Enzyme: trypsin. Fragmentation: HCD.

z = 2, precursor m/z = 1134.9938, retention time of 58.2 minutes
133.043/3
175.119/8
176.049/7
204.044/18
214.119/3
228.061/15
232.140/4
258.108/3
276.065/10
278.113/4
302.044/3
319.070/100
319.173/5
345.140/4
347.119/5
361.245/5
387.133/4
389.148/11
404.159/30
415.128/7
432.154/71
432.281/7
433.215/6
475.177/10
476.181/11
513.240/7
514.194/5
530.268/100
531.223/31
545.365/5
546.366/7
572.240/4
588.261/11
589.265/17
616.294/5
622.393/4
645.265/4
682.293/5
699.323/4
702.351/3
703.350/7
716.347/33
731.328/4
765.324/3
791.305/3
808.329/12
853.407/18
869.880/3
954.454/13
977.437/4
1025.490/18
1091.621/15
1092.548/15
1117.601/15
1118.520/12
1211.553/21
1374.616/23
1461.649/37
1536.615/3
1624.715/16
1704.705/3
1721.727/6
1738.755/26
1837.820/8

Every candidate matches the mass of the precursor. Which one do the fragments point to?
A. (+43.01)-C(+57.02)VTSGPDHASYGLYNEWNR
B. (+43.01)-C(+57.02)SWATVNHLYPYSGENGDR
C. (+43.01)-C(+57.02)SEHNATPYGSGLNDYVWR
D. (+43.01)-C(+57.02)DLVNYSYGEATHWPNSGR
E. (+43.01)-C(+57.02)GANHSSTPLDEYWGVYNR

D, that is, (+43.01)-C(+57.02)DLVNYSYGEATHWPNSGR. Count the b and y ions that match: 5 for A, 2 for B, 2 for C, 23 for D and 2 for E.

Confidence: high, 99%
Fragment matches:
y1 175.119
y2 232.140
y3 319.173
y4 433.215
y5 530.268
y6 716.347
y7 853.407
y8 954.454
y9 1025.490
y11 1211.553
y12 1374.616
y13 1461.649
y13 2+ 731.328
y14 1624.715
y15 1738.755
y15 2+ 869.880
y16 1837.820
b1 204.044
b2 319.070
b3 432.154
b4 531.223
b5 645.265
b6 808.329
y6-NH3 699.323
b6-NH3 791.305
b13-NH3 1536.615
a1 176.049
a3 404.159
int. VN 214.119
int. GEA 258.108
int. NY 278.113
imm. C(cam) 133.043